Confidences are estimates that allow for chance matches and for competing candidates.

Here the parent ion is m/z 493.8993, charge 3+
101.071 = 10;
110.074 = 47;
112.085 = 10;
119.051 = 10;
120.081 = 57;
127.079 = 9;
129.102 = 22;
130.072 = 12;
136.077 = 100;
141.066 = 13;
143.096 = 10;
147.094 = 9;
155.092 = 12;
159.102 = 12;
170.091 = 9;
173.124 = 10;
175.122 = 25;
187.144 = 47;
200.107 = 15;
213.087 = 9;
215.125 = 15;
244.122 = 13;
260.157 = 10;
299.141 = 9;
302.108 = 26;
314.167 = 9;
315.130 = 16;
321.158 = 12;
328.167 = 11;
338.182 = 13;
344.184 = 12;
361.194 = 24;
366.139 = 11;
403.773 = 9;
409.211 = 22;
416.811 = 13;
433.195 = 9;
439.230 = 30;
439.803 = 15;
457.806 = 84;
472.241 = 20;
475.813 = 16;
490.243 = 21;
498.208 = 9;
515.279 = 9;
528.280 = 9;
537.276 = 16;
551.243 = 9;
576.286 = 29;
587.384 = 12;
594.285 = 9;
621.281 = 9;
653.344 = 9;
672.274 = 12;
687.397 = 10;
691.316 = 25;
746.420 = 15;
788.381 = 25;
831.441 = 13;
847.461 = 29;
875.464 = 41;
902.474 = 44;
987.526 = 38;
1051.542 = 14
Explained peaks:
175.12: y_1
361.19: y_2
576.29: y_4
691.32: y_5
788.38: y_6
187.14: a_2
315.13: int AQD
101.07: immonium Q
136.08: immonium Y
Plausible peptides:
  TIAQDYPDTNWR (0.90)
Modified residues: none
Formula: C65H94N18O22
Monoisotopic mass: 1478.6790 Da
Bond coverage: 5 of 11
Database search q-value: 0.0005
Source protein: 2-isopropylmalate synthase (leuA, P42455)
Protein positions: 196-207

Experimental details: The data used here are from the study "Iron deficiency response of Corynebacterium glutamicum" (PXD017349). In terms of species, the sample is from Corynebacterium glutamicum ATCC 13032. The study examines how the soil bacterium Corynebacterium glutamicum adjusts its proteome to iron limitation during growth in glucose minimal medium. Wild-type cells were grown with regular (36 µM) or low (1 µM) iron in biological triplicates, with technical replicates, and harvested in late exponential phase. They were analysed by shotgun nanoLC-MS/MS and SWATH-MS quantification. The peptides come from proteins digested with trypsin. The spectra were recorded on TripleTOF 6600.